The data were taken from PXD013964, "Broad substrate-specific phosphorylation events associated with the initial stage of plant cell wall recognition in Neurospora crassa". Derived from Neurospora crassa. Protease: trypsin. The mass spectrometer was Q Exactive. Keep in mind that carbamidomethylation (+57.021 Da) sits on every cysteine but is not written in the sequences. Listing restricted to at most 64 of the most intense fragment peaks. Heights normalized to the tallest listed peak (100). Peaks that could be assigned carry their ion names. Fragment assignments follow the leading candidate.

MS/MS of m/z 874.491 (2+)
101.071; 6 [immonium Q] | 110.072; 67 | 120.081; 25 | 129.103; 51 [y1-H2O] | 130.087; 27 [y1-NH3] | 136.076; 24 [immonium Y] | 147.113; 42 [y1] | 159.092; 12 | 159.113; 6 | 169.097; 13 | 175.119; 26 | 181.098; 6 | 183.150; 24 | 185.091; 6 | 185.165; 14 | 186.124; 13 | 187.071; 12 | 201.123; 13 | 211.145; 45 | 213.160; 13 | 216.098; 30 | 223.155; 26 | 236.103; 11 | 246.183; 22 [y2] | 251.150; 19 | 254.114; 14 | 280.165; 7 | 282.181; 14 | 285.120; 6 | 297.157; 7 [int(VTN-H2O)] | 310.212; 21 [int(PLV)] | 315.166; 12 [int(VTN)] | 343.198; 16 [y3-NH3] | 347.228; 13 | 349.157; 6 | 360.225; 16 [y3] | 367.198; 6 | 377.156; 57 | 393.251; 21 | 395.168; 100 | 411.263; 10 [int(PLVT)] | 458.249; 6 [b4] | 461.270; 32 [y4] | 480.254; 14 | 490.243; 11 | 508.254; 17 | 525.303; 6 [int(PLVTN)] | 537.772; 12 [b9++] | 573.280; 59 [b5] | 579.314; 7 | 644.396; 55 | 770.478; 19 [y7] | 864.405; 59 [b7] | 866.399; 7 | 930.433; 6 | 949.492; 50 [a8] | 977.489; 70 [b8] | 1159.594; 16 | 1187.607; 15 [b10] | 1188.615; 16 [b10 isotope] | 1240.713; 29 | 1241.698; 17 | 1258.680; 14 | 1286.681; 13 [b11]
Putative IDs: {"RMAVDYQIPLVTNVK isolated at M+1": "high"}
Formula: C78H131N21O22S
Theoretical neutral mass: 1745.9498 Da
Matched intensity: 43%
Precursor neutral mass: 1746.967 Da (M+1 peak)